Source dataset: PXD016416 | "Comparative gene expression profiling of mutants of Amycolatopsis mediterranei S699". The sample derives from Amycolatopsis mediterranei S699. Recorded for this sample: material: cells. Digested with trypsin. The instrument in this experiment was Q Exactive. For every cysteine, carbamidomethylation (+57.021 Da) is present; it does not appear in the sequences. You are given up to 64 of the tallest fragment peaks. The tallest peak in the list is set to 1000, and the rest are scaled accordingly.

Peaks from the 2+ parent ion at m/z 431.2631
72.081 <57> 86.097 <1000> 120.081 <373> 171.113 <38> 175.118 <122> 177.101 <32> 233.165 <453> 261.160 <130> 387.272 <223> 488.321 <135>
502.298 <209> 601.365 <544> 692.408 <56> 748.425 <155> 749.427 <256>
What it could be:
  LFVDLVR: very high, 99%
Modified residues: none | Error: -0.4 ppm | Intensity explained: 82% | Bond coverage: 4 of 6 | Protein: Pyridoxal 5'-phosphate synthase subunit PdxT (pdxT, A0A9R0P0C1) | Location: 197-203 | Precursor neutral mass: 860.512 Da | Stretches of unproven order: L1-F2, L5-V6
Identified fragments: 72.081 (V immonium), 86.097 (L/I immonium), 120.081 (F immonium), 175.118 (y1+), 233.165 (a2+), 261.160 (b2+), 387.272 (y3+), 502.298 (y4+), 601.365 (y5+)